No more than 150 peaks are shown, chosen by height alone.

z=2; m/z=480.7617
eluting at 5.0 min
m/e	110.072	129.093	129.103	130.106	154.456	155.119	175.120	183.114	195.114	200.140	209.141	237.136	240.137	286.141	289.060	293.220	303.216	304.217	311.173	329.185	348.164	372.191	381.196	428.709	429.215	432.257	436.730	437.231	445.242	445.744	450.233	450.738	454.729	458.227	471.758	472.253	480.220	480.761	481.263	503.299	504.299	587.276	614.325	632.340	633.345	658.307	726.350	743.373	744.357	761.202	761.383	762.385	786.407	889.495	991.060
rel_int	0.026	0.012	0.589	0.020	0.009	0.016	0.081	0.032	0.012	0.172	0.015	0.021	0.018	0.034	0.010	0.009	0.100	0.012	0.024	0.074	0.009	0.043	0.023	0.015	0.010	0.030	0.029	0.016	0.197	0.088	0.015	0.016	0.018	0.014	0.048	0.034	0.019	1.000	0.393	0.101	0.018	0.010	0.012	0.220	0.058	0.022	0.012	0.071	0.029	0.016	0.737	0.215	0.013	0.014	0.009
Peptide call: AKEEAEKR
Certainty: 0.99
Other contenders: n/a
Modifications: none
Molecular formula: C39H69N13O15
Calculated mass: 959.5036 Da
Precursor mass error: +5.4 ppm
Protein: Ribonuclease Y (rny, A0A8S0WH74)
Residues: 178-185
Annotation: y1 = 175.12, b2-NH3 = 183.11, b2 = 200.14, y2 = 303.22, y2 13C = 304.22, b3-H2O = 311.17, b3 = 329.19, y6-H2O++ = 372.19, y6++ = 381.20, y3 = 432.26, y7-NH3++ = 436.73, y7-NH3++ 13C = 437.23, y7++ = 445.24, y7++ 13C = 445.74, b4 = 458.23, precursor-H2O++ = 471.76, precursor-NH3++ = 472.25, precursor++ = 480.76, precursor++ 13C = 481.26, y4 = 503.30, y4 13C = 504.30, y5-H2O = 614.33, y5 = 632.34, y5 13C = 633.35, b6 = 658.31, y6-H2O = 743.37, y6-NH3 = 744.36, y6 = 761.38, y6 13C = 762.39, b7 = 786.41

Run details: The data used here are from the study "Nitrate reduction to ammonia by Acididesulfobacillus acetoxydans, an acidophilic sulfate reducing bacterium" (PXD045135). The sample comes from Acididesulfobacillus acetoxydans. The sample: strain: DSM 29876; material: cells; medium: anoxic basal medium with glycerol and yeast extract; time: mid-exponential phase; treatment: sulfate as electron acceptor (20 mM sulfate). The enzyme used for digestion was trypsin. Measured on Orbitrap Exploris 480 (HCD).